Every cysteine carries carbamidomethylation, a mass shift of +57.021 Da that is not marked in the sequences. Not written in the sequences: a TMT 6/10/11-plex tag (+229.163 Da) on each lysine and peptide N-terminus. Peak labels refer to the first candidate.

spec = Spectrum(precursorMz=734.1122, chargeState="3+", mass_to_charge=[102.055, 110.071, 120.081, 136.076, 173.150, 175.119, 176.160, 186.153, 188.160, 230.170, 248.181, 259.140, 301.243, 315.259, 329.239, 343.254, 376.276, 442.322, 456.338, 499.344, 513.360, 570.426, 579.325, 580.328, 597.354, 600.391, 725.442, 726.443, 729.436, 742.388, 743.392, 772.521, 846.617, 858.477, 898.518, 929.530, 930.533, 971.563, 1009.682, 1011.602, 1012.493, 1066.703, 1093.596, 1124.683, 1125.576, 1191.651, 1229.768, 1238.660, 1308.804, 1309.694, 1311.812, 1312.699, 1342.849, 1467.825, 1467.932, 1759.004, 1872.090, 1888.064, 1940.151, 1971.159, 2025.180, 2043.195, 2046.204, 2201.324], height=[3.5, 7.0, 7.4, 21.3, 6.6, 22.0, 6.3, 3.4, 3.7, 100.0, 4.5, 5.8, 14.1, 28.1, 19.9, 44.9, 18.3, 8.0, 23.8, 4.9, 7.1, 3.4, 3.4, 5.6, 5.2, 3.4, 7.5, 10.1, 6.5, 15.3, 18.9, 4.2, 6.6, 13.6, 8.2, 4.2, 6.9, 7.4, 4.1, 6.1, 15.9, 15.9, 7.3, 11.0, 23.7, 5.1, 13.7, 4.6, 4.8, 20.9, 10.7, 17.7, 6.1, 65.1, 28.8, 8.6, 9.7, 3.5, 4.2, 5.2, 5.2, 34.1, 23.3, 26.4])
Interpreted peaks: y1 +K at 376.276, y3 +LK at 846.617, y4 +Y at 1009.682, y5 +G at 1066.703, y6 +Y at 1229.768, y7 +L at 1342.849, y11 at 1759.004, y12 +L at 1872.090, b1 +V at 329.239, b2 +L at 442.322, b3 +G at 499.344, b4 +T at 600.391, b5 +E at 729.436, b6 +E at 858.477, b7 +L at 971.563, b9 +YG at 1191.651, a1 at 301.243, immonium E at 102.055, immonium Y at 136.076, whole tag at 230.170
Likeliest peptide: VLGTEELYGYLKK
P(correct): 99%
Elemental formula: C95[13C]12H173N18[15N]3O27 | Calculated monoisotopic mass: 2199.3123 Da | Mass error: +1.1 ppm | Cleavages seen: 11 of 12 | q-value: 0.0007 | Species: Homo sapiens

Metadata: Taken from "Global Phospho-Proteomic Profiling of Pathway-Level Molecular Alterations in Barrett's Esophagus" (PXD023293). Derived from Homo sapiens. Sample details: material: esophageal biopsy; multiplexed: Barrett's esophagus, paired adjacent normal and non-Barrett's control biopsies. Proteins were proteolysed with trypsin. Acquisition instrument: Q Exactive HF-X. Peaks come from MaxQuant's processed lists, in which most multiply charged fragments are given as 1+.